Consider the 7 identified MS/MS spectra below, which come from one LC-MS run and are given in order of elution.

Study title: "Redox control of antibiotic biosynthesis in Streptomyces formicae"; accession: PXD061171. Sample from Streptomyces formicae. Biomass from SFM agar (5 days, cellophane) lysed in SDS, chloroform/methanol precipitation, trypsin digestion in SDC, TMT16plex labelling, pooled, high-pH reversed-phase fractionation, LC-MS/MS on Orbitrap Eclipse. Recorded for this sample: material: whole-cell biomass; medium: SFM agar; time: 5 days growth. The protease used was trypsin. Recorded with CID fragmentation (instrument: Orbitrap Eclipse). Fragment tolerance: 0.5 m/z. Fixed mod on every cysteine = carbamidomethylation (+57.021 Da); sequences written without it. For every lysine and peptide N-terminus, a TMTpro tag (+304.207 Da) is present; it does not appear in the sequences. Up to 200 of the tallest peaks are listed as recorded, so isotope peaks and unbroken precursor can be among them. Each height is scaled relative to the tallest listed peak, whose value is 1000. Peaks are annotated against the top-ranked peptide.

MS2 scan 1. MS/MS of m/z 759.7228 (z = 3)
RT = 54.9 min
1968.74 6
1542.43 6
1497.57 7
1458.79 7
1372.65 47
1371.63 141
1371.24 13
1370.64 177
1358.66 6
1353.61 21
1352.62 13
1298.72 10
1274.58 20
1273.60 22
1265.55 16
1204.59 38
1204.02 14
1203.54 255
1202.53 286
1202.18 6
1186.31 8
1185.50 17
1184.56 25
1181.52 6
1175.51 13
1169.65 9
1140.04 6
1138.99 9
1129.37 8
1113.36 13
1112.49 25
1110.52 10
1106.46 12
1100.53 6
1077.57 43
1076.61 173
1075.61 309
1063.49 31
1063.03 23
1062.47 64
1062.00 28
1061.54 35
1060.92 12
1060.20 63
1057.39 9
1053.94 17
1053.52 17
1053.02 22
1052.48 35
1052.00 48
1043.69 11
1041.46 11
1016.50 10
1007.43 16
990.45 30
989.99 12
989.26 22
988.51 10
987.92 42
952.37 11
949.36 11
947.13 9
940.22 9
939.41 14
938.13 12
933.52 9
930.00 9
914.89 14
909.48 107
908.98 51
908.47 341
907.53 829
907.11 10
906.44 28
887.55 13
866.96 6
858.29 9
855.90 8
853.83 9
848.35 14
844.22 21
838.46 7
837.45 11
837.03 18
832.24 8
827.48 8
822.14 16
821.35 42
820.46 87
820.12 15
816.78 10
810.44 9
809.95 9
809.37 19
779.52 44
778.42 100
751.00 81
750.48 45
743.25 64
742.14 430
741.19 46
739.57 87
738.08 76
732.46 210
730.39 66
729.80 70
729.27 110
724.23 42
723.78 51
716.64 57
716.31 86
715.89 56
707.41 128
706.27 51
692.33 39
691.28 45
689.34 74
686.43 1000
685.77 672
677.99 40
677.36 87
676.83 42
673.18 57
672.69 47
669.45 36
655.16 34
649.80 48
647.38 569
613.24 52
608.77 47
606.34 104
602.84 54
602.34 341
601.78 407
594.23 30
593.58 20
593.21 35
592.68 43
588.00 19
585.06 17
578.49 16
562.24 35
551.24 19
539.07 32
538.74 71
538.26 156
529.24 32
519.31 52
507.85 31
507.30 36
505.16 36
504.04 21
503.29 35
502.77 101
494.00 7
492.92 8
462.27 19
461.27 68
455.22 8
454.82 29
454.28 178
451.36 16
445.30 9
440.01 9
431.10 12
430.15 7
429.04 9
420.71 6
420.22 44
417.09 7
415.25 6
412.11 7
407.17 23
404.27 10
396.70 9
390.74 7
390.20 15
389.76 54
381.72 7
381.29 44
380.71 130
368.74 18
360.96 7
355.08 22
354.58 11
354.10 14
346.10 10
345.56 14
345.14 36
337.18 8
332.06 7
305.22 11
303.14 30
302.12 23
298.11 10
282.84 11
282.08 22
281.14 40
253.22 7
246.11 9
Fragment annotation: y3 +GAR 303.14, y5 +GT 461.27, y6 +T 562.24, y7 +E 691.28, y8 +E 820.46, y10 +GI 990.45, y12 +PD 1202.53, y12²⁺ 601.78, y13 +A 1273.60, y14 +P 1370.64, y14²⁺ 685.77, b2 +TT 507.30, b3 +V 606.34, b4 +T 707.41, b5 +A 778.42, b6 +E 907.53, b6²⁺ 454.28, b7²⁺ +P 502.77, b8 +A 1075.61, b8²⁺ 538.26, b12²⁺ 729.27, b15²⁺ +EET 908.98, b19²⁺ 1052.00, y12-H2O 1184.56, y14-NH3 1353.61, b4-H2O 689.34, y5+i 462.27, b5+i 779.52, y8+i 821.35, b6+i 908.47, b8+i 1076.61, y12-H2O+i 1185.50, y12+i 1203.54, y13+i 1274.58
Peptide: TTVTAEPAPDGIEETGTGAR
Probability correct: 99%
Calculated monoisotopic mass: 2276.1457 Da

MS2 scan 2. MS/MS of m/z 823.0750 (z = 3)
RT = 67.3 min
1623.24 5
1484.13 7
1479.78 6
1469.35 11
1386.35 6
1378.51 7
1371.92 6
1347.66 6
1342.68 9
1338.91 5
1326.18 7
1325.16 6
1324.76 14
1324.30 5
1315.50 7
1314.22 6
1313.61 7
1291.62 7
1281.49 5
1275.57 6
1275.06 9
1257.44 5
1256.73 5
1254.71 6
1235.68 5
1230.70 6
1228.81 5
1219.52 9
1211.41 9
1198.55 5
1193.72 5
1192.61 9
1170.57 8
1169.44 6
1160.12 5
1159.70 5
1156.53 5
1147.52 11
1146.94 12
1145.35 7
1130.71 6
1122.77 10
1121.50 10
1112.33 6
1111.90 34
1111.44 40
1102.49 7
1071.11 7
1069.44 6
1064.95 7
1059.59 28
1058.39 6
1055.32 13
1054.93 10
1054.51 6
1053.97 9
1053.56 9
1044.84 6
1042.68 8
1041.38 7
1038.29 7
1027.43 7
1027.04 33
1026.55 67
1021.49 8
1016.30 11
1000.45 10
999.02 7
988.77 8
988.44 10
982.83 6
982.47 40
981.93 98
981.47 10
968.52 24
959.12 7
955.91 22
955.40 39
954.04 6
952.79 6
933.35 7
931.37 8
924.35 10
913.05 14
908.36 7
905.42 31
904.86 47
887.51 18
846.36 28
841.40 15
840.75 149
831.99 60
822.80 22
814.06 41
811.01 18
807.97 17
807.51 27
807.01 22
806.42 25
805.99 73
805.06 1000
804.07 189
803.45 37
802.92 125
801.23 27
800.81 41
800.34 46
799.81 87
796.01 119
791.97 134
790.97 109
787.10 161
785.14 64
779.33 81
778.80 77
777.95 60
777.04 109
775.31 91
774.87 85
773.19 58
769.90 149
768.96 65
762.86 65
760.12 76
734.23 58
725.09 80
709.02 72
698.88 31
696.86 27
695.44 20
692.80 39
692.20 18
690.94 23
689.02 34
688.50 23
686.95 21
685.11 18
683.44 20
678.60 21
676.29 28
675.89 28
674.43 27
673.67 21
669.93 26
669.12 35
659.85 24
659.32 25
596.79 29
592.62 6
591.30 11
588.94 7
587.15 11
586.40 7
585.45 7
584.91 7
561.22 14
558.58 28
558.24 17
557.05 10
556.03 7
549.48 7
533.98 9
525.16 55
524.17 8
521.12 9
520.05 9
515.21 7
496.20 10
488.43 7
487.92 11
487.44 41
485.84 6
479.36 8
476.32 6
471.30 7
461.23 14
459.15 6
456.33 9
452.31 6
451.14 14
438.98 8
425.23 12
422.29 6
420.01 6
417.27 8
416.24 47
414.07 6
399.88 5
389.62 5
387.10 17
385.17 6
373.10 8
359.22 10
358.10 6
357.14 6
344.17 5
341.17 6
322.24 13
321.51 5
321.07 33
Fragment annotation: y4 416.24, y5 +A 487.44, y7 +TA 659.32, y11 1059.59, b13²⁺ 790.97, b16²⁺ +EVT 955.40, b18²⁺ +AA 1026.55, b17-H2O²⁺ 981.93, y4+i 417.27
Peptide: DDVADTAEATDATEVTAAGIAR
Probability correct: 90%
Calculated monoisotopic mass: 2466.2046 Da

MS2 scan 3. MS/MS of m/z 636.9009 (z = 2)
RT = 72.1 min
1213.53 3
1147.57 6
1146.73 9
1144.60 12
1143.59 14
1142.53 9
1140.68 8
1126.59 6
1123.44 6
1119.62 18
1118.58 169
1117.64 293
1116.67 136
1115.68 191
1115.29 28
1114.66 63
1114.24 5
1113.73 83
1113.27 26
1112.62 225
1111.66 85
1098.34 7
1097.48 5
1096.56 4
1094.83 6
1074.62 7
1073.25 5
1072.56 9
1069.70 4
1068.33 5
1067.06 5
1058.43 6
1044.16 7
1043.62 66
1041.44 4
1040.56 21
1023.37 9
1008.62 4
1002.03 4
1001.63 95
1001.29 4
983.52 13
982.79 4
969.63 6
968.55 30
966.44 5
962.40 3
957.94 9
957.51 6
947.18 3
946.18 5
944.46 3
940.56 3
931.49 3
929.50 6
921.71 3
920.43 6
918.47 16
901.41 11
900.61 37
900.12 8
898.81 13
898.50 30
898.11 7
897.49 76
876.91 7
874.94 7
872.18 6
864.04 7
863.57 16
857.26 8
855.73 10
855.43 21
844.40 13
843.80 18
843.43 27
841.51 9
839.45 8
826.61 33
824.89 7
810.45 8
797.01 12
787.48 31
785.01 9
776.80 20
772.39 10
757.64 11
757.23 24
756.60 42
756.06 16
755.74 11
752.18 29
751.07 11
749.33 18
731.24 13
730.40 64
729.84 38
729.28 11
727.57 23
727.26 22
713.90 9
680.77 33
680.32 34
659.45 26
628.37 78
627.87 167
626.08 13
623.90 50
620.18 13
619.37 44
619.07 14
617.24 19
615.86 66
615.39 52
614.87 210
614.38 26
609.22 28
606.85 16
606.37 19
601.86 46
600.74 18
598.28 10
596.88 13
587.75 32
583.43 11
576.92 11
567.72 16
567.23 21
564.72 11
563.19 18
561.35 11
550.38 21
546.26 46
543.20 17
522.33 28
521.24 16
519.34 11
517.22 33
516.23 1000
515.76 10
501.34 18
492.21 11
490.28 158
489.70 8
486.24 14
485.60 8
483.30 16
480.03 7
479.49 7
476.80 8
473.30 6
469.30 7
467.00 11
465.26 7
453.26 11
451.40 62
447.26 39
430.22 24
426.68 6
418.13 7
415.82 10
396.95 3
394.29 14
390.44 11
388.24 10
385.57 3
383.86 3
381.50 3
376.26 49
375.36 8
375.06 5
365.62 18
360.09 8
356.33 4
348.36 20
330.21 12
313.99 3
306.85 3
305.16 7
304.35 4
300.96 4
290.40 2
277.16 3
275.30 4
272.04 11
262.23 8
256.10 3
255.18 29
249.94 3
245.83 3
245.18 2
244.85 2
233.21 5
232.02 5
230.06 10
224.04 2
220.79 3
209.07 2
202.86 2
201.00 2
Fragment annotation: y6 614.38, y7 +L 727.57, y8 +V 826.61, y9 +A 897.49, b1 +A 376.26, b2 +A 447.26, b3 +V 546.26, b4 +L 659.45, b5 +A 730.40, b6 +G 787.48, b7 +L 900.61, b8 +T 1001.63, y2-NH3 255.18, precursor-H2O²⁺ 627.87, b5+i 731.24, b7+i 901.41
Peptide: AAVLAGLTPR
Probability correct: 90%
Calculated monoisotopic mass: 1271.7886 Da

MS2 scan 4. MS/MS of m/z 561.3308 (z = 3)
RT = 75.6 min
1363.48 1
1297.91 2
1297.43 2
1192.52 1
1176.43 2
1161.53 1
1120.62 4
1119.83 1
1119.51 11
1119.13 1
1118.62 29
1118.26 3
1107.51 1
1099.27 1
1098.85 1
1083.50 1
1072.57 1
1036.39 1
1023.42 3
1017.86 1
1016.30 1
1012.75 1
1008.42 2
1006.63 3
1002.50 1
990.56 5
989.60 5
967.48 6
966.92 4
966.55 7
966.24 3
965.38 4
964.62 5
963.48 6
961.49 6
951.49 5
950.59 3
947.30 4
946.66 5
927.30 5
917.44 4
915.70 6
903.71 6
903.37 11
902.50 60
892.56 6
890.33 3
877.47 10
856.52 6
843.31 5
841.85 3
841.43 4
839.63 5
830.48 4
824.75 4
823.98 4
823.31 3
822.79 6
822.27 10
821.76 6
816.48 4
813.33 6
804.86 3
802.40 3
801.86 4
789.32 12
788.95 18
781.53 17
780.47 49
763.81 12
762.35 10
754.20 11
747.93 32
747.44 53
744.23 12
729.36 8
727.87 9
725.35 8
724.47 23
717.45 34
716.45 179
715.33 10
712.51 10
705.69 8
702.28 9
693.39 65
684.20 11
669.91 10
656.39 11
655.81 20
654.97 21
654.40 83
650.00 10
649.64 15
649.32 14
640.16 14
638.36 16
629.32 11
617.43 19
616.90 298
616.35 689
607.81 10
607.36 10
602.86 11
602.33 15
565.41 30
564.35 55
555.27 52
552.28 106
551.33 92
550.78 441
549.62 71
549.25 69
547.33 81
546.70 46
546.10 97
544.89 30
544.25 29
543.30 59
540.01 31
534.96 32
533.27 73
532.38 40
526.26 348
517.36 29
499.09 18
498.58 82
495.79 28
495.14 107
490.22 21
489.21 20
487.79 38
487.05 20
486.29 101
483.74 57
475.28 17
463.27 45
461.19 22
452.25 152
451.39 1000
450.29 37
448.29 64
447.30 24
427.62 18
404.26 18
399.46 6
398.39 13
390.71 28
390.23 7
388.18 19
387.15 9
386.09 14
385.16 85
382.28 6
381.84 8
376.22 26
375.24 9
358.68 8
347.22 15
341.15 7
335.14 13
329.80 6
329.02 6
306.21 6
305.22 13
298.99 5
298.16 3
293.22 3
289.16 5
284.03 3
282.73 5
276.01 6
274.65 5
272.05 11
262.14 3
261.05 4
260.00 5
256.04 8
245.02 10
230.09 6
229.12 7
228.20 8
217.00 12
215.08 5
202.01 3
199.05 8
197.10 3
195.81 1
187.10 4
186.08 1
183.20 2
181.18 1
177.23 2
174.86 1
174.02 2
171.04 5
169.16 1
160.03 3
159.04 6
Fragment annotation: y1 +K 451.39, y2 +I 564.35, y3 +E 693.39, y4 +S 780.47, y4²⁺ 390.71, y5²⁺ +W 483.74, y6²⁺ +V 533.27, b1 +A 376.22, b2 +S 463.27, b5 +PGV 716.45, b6 +W 902.50, b7²⁺ +S 495.14, b8 +E 1118.62, b9²⁺ +I 616.35, b7-H2O²⁺ 486.29, b8-H2O²⁺ 550.78, a3 532.38, y1+i 452.25, b5+i 717.45, y4+i 781.53, b6+i 903.37
Peptide: ASPGVWSEIK
Probability correct: 99%
Calculated monoisotopic mass: 1680.9696 Da

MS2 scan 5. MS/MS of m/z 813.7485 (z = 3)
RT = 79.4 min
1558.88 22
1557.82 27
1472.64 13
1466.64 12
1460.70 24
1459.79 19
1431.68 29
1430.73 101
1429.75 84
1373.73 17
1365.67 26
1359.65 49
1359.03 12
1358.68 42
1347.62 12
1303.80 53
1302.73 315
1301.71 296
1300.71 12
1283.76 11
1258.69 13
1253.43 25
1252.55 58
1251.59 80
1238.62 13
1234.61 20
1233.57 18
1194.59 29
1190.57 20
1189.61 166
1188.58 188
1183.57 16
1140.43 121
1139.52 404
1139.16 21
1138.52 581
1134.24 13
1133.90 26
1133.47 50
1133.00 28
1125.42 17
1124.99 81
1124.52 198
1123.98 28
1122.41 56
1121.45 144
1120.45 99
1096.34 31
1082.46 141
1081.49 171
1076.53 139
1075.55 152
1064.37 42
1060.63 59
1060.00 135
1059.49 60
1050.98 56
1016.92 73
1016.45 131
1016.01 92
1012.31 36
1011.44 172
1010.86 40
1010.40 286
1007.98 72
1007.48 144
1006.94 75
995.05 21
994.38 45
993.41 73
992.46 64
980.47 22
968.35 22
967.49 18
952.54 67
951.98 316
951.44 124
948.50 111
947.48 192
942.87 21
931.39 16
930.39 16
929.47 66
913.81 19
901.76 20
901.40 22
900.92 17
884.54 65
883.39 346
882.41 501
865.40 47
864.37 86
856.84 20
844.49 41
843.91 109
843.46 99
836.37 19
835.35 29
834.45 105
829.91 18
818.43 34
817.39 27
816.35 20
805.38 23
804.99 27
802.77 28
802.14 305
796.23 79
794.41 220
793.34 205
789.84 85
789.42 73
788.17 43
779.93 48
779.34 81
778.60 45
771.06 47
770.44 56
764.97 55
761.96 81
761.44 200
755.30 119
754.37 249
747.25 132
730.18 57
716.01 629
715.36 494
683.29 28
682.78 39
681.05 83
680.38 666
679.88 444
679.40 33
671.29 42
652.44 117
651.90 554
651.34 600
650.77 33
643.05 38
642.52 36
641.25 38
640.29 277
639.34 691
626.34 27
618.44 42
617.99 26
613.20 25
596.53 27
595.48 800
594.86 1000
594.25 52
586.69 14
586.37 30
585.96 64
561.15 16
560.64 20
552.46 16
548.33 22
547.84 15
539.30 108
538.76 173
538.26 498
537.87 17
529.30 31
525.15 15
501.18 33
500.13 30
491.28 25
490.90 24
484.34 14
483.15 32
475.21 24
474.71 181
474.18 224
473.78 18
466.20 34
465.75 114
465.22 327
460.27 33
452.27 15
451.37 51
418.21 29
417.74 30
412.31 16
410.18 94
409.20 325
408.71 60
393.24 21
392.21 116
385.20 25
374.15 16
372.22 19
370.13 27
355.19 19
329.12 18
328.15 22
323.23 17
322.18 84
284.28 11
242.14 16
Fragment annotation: y2 +FR 322.18, y3 +S 409.20, y4 +E 538.26, y5 +T 639.34, y6 +D 754.37, y8 +AG 882.41, y9 +Q 1010.40, y10 +A 1081.49, y11 +G 1138.52, y12 +L 1251.59, y12²⁺ 626.34, b1 +S 392.21, b3 +PE 618.44, b5 +ES 834.45, b6 +I 947.48, b7 +Q 1075.55, b8 +L 1188.58, b8²⁺ 594.86, b9 +L 1301.71, b9²⁺ 651.34, b10 +G 1358.68, b10²⁺ 679.88, b11 +A 1429.75, b11²⁺ 715.36, b12 +Q 1557.82, b12²⁺ 779.34, b14²⁺ +AG 843.91, b16²⁺ +DT 951.98, b18²⁺ +ES 1060.00, y7-H2O 793.34, y8-H2O 864.37, y9-H2O 992.46, y9-NH3 993.41, y11-NH3 1121.45, b6-H2O 929.47, b4 or y14²⁺ 747.25, y15-H2O²⁺ or y7-NH3 794.41, b1+i 393.24, y3+i 410.18, y5+i 640.29, y6+i 755.30, b5+i 835.35, y8+i 883.39, b6-H2O+i 930.39, b6+i 948.50, y9-NH3+i 994.38, y10+i 1082.46, y11-NH3+i 1122.41, b8+i 1189.61, y12+i 1252.55, b12+i 1558.88
Peptide: SPEESIQLLGAQAGDTESFR
Probability correct: 99%
Calculated monoisotopic mass: 2438.2250 Da

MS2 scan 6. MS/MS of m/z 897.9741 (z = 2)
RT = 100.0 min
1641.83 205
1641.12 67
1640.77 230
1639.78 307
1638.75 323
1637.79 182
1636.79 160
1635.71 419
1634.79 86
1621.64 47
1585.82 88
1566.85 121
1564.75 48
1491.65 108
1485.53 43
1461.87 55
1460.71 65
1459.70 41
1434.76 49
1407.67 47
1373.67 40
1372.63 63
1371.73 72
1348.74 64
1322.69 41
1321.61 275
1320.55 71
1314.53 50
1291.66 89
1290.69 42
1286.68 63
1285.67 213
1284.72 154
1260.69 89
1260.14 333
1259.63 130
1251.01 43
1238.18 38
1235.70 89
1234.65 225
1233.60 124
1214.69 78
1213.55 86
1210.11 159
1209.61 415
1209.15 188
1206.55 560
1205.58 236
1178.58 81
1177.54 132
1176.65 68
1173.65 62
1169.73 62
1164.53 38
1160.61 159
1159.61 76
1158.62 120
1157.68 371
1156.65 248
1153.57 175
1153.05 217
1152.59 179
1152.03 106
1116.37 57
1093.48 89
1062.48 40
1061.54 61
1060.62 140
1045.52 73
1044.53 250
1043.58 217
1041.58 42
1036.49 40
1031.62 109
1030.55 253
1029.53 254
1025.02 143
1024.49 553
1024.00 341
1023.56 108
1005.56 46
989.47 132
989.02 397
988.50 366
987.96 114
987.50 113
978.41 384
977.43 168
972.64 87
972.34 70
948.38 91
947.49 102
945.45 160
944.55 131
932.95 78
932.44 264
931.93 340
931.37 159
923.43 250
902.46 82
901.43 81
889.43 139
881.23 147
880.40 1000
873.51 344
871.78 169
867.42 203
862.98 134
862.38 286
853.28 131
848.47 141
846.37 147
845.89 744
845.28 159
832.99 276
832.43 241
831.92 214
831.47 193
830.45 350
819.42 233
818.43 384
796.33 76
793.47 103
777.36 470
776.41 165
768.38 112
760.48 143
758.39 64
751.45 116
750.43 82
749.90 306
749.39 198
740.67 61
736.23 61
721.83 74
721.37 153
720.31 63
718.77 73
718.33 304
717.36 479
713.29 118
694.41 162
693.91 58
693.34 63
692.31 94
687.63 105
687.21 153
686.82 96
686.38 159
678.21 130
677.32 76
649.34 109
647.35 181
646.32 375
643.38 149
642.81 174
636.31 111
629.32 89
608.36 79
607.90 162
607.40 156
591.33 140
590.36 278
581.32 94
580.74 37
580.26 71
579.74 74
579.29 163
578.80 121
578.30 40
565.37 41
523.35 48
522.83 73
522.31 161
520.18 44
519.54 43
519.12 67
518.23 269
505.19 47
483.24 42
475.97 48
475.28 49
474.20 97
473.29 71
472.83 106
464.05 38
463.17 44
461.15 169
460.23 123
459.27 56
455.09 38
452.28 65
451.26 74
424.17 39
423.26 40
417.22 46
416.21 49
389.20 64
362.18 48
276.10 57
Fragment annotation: y4 505.19, y5 +M 636.31, y7 +IV 848.47, y8 +E 977.43, y10 +LD 1205.58, y11 +D 1320.55, y12²⁺ +I 717.36, b1 +G 362.18, b3 +ID 590.36, b5 +LD 818.43, b6 +E 947.49, b7 +I 1060.62, b9 +VM 1290.69, b11 +GL 1460.71, b3+i 591.33, b5+i 819.42, b7+i 1061.54, b11+i 1461.87
Peptide: GIDLDEIVMGLCR
Probability correct: 90%
Calculated monoisotopic mass: 1793.9340 Da

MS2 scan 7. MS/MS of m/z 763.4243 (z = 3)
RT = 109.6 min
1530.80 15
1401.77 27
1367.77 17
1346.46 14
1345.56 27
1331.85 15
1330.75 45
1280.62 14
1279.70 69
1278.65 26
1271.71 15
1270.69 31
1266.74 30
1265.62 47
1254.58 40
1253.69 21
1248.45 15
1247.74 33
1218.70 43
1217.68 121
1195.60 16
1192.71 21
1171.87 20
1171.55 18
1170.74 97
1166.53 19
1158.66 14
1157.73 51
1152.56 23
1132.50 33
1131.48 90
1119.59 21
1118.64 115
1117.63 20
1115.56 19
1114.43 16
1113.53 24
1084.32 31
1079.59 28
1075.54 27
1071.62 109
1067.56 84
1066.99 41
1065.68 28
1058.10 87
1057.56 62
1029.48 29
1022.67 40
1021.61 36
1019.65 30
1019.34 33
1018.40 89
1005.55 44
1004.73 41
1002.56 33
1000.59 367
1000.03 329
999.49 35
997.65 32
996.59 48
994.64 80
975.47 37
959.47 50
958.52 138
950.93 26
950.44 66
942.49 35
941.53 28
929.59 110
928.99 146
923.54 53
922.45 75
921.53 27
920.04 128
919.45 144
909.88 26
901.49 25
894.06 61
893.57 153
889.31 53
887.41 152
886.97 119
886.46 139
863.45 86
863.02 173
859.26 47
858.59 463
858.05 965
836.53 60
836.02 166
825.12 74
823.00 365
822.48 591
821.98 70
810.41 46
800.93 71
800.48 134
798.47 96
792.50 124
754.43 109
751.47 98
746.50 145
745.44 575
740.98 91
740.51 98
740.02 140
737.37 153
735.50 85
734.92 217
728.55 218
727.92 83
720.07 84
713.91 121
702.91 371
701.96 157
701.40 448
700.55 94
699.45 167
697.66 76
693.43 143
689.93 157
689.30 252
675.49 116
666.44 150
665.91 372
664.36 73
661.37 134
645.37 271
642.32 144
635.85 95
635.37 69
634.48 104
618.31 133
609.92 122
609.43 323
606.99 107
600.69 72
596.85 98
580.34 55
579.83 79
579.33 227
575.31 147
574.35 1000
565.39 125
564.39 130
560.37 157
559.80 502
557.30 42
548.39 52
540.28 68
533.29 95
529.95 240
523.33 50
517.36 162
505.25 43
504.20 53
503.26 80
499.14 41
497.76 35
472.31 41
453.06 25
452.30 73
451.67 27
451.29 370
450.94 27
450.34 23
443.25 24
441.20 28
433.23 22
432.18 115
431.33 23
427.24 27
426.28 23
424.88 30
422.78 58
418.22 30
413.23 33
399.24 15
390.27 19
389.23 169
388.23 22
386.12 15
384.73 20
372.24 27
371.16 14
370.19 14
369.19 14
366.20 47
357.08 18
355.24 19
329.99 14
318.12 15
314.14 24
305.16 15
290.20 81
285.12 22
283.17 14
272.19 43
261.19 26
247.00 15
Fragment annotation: y2 +DR 290.20, y3 +V 389.23, y4 +Q 517.36, y5 +G 574.35, y6 +A 645.37, y8 +EL 887.41, y9 +A 958.52, y10 +L 1071.62, y11 +V 1170.74, y12²⁺ +V 635.85, b3 +VME 664.36, b7 1019.65, b8 +V 1118.64, b9 +V 1217.68, b9²⁺ 609.43, b10 +L 1330.75, b10²⁺ 665.91, b11 +A 1401.77, b11²⁺ 701.40, b13²⁺ +EL 822.48, b14²⁺ +A 858.05, b15²⁺ +G 886.46, b17²⁺ +QV 1000.03, y2-H2O 272.19, y7-H2O 740.51, y3+i 390.27, y5+i 575.31, y9+i 959.47, b8+i 1119.59, y11+i 1171.55, b9+i 1218.70, b10+i 1331.85
Peptide: VMELAGNVVLAELAGQVDR
Probability correct: 90%
Calculated monoisotopic mass: 2287.2531 Da